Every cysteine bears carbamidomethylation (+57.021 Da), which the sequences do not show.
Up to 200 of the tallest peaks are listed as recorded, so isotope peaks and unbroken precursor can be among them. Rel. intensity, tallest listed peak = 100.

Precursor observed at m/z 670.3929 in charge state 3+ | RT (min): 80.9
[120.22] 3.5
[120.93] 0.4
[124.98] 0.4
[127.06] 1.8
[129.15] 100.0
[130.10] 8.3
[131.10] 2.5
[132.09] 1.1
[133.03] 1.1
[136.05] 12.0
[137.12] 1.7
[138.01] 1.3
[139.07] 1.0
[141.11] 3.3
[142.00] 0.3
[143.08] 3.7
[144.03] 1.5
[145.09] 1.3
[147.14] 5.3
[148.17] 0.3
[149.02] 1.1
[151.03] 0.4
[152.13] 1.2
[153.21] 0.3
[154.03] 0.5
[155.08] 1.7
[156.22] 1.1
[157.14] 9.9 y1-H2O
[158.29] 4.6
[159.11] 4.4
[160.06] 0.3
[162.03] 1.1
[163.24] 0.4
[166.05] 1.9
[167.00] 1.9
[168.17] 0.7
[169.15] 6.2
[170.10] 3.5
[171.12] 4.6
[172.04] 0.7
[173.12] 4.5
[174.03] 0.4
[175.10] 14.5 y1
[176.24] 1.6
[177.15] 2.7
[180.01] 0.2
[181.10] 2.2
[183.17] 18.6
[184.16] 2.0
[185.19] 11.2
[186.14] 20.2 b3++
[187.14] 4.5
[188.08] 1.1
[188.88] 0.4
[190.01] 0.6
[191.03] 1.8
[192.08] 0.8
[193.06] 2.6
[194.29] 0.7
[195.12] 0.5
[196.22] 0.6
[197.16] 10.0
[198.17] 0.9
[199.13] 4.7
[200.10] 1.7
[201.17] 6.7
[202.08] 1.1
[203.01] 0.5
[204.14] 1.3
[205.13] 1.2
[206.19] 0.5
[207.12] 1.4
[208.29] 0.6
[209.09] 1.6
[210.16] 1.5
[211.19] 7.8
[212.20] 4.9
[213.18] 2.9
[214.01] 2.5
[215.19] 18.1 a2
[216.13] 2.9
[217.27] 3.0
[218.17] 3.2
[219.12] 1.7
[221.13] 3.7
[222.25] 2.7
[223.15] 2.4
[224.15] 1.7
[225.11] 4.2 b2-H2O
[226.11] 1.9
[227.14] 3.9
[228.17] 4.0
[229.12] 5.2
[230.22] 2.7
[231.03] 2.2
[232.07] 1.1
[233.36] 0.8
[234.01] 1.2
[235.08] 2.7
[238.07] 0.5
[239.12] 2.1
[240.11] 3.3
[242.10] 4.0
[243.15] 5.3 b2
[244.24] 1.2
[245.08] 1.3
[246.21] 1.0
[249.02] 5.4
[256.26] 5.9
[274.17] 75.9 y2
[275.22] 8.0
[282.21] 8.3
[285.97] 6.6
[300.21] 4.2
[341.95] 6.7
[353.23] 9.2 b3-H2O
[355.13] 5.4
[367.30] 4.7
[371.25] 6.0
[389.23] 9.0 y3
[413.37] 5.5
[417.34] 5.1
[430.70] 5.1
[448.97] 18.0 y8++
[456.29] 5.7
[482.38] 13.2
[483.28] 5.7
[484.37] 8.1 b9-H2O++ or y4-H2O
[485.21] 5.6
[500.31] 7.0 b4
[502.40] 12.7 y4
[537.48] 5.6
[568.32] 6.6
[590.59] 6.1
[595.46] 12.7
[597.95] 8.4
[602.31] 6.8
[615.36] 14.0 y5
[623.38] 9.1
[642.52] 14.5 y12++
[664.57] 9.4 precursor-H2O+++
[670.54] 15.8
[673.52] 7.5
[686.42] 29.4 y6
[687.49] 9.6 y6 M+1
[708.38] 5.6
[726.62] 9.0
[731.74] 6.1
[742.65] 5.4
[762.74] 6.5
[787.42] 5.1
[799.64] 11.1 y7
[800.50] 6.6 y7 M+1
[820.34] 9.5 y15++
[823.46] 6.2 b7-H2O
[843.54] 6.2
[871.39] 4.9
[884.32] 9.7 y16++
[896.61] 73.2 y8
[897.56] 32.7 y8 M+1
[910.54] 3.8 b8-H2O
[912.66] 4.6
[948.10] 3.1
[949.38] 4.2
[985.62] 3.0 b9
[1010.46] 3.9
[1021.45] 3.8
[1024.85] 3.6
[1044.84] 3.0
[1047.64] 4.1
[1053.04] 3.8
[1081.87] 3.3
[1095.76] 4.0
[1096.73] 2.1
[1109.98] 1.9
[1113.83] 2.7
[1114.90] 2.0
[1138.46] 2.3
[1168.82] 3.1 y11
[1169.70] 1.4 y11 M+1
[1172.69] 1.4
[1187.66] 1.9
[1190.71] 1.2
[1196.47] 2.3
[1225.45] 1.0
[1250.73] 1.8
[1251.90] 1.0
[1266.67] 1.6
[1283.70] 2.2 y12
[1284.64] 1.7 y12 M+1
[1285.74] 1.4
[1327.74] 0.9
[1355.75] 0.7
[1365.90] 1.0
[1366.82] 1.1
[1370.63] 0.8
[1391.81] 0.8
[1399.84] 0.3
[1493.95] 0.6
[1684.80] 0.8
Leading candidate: ELKELLDSGKPLALIDVR
Posterior probability: 99%
Next best: none
Mods: none | Elemental formula: C90H157N23O28 | Monoisotopic mass: 2008.1568 Da | Bonds covered: 14 of 17 | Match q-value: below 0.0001 | Order not shown by the fragments: E1-L2, S8-G9

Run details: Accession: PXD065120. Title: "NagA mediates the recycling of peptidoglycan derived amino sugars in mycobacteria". The sample was prepared from Mycolicibacterium smegmatis. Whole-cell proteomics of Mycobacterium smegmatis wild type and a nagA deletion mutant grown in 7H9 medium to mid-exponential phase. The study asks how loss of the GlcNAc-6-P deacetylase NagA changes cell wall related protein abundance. Conditions of this sample: material: whole cells; medium: Middlebrook 7H9; time: mid-exponential phase (OD600 0.8); genotype: wild type. Proteolysis was carried out with trypsin. Spectrometer: Orbitrap Fusion. MS2 resolution: low (0.5 m/z tolerance).